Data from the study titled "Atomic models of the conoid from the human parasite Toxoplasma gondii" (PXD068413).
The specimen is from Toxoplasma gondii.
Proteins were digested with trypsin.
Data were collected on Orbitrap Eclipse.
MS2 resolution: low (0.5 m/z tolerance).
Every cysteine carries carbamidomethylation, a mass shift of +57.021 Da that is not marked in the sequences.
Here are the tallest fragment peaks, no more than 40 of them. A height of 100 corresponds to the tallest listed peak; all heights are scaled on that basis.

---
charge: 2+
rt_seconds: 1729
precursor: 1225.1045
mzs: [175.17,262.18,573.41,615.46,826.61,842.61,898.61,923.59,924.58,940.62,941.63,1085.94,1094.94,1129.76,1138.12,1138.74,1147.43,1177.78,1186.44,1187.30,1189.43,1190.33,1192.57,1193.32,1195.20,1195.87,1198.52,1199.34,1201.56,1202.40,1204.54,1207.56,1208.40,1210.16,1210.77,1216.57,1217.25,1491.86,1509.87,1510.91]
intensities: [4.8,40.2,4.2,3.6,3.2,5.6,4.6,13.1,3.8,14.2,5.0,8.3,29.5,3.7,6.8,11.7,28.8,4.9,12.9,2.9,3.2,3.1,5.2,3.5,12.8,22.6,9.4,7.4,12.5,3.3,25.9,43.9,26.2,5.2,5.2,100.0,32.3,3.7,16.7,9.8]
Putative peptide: RQSSRPLDASGGISGSSSSLAADSR - low
Neutral mass: 2448.194 Da
Explained peaks: 175.17 = y1 +R, 262.18 = y2 +S, 1509.87 = y17, 1147.43 = y24^2+, 940.62 = b8, 1094.94 = b23^2+, 1491.86 = y17-18, 923.59 = b8-17, 1138.74 = b11-17, 1195.87 = b12-17, 1216.57 = precursor-18^2+, 924.58 = b8-17 iso1, 941.63 = b8 iso1, 1510.91 = y17 iso1